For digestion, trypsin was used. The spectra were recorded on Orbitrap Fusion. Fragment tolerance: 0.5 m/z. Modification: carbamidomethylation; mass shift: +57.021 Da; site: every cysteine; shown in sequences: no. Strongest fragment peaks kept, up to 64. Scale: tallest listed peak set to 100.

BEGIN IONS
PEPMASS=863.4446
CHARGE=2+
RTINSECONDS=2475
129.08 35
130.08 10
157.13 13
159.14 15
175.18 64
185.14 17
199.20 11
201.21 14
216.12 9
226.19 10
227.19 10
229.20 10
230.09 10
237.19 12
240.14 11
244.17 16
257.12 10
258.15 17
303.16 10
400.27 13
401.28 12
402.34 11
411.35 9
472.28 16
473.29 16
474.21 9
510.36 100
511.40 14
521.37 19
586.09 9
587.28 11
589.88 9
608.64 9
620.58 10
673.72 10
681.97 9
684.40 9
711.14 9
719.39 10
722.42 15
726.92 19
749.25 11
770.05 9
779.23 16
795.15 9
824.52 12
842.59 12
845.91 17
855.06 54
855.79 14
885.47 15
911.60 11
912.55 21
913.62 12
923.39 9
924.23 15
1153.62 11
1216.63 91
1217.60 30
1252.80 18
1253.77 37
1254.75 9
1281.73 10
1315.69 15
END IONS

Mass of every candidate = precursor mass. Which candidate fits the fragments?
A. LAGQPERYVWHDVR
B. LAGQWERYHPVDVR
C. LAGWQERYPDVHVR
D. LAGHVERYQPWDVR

It is C, LAGWQERYPDVHVR. The matched b and y ions number 3 for A, 7 for B, 12 for C and 3 for D.

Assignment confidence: 0.99
Annotation: 510.36 = y4; 1216.63 = b10; 175.18 = y1; 1217.60 = b10 isotope; 521.37 = y8²⁺; 185.14 = b2; 159.14 = Imm-W; 885.47 = y7; 722.42 = y6; 1315.69 = b11; 511.40 = y4 isotope; 400.27 = a4; 157.13 = a2 or y1-H2O; 824.52 = b7-NH3; 1153.62 = y9-NH3; 411.35 = y3; 586.09 = y9²⁺